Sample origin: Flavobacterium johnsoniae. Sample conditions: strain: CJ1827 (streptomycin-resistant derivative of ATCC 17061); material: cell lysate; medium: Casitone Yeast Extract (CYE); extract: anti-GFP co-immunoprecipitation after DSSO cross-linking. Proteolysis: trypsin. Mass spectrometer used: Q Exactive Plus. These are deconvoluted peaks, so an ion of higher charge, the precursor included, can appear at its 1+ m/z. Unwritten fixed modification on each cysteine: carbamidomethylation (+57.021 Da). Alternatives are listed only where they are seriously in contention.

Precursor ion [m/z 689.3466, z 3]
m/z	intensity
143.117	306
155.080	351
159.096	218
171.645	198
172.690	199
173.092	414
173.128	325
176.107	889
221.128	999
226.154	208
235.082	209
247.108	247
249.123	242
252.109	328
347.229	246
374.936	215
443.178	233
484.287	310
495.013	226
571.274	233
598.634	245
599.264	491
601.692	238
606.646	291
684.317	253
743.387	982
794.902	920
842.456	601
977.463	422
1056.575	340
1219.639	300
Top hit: FTPTEDGVYTIVMQHTVK (prob. 0.90)
Molecular formula: C93H144N22O29S
Calculated mass: 2065.0190 Da
Explained intensity: 41%
Backbone bonds with an ion: 7 of 17
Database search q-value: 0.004
Precursor neutral mass: 2065.018 Da
Specificity: one end was not made by the enzyme
Peak identities:
221.128: a2
743.387: y6
842.456: y7
599.264: int PTEDGV
1056.575: y9
484.287: y4
1219.639: y10
347.229: y3
249.123: b2
443.178: int PTED